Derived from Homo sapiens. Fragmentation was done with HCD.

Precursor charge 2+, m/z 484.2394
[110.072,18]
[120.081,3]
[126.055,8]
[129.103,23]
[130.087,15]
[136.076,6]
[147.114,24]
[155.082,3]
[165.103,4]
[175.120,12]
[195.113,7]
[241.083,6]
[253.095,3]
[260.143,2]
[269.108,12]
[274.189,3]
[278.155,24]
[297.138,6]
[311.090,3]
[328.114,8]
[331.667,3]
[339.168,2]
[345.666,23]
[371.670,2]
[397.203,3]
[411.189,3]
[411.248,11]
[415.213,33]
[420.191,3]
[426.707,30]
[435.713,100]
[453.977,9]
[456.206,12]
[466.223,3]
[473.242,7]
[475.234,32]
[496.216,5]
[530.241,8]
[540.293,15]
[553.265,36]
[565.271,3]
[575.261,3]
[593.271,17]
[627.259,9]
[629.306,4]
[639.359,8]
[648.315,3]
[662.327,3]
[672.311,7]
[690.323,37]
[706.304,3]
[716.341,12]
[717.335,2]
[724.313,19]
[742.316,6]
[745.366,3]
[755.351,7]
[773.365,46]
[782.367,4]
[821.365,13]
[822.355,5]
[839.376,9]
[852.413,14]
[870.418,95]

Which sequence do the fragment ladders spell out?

Charge 2+ and m/z 484.2394 put the neutral mass of the precursor at 966.464 Da.

y series, reading in from the C-terminus, initial value water plus a proton (19.018):
y1 147.114: +128.096 = K
y2 278.155: +131.041 = M
y3 415.213: +137.058 = H
y4 530.241: +115.028 = D
y5 629.306: +99.065 = V
y6 716.341: +87.035 = S
y7 773.365: +57.024 = G
y8 870.418: +97.053 = P
Last y ion to MH+: 97.05 = P

b series from the N-terminal end, starting value H+ (1.007):
b2 195.113: +194.106 = maybe P + P
b4 339.168: +144.055 = possibly G + S
b6 553.265: +214.097 = possibly D + V
b7 690.323: +137.058 = H
b8 821.365: +131.042 = M
From the last b ion to the whole peptide (MH+ - H2O): 128.10 = K

Matched to PPGSVDHMK, 966.459 Da calc.

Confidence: almost certain, 99%
Ions assigned: y8^2 (435.713) | y8 (870.418) | y7 (773.365) | b7 (690.323) | b6 (553.265) | y3 (415.213) | p-H2O^2 (475.234) | y8-H2O^2 (426.707) | y2 (278.155) | y1 (147.114) | y1-H2O (129.103) | b7^2 (345.666) | imm(H) (110.072) | internal-PGSVDH (593.271) | y1-NH3 (130.087) | y8-H2O (852.413) | b8 (821.365) | y6 (716.341) | internal-HM (269.108) | y4 (530.241) | y7-H2O (755.351) | b2 (195.113) | b7-H2O (672.311) | y5 (629.306) | y3-H2O (397.203) | internal-PG (155.082) | b8^2 (411.189) | internal-DH (253.095) | a7 (662.327) | y2-H2O (260.143) | b4 (339.168)